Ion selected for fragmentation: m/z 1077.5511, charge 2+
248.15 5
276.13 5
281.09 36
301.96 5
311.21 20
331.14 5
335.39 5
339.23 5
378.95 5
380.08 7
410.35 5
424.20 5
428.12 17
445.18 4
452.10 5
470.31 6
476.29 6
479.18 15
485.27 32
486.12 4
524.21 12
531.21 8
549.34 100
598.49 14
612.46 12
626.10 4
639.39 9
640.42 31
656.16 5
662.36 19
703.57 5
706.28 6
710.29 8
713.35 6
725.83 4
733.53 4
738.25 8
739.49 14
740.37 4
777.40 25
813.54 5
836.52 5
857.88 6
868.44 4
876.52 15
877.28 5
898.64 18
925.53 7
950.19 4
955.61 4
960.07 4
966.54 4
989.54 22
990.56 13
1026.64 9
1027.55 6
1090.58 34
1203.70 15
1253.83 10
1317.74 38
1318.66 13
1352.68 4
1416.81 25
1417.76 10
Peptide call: IFS[+79.9663]PNVVNLTLVDLPGM[+15.9949]TK
Match confidence: 99%
Competing matches: none
PTMs: phosphorylation on S3 and oxidation on M17
Chemical formula: C94H157N22O31PS
Theoretical neutral mass: 2153.0843 Da
Explained intensity: 58%
Bond coverage: 12 of 18
Residues the ladder does not order: I1-S3, P4-N5, P15-M17, T18-K19
Peak assignments: 248.15 [y2], 428.12 [b3], 531.21 [y5-H2O], 549.34 [y5], 639.39 [b5], 640.42 [b6-H3PO4], 662.36 [y6], 710.29 [a6], 738.25 [b6], 739.49 [b7-H3PO4], 740.37 [b7-H3PO4 iso1], 777.40 [y7], 876.52 [y8], 898.64 [y17-H3PO4++], 966.54 [b9-H3PO4], 989.54 [y9], 990.56 [y9 iso1], 1090.58 [y10], 1203.70 [y11], 1317.74 [y12], 1318.66 [y12 iso1], 1416.81 [y13], 1417.76 [y13 iso1]

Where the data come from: The origin of the sample is Homo sapiens. Recorded for this sample: material: purified recombinant Drp1 protein; extract: in-gel trypsin digest. Instrument of acquisition: Orbitrap Fusion. MS2 resolution: low (0.5 m/z tolerance).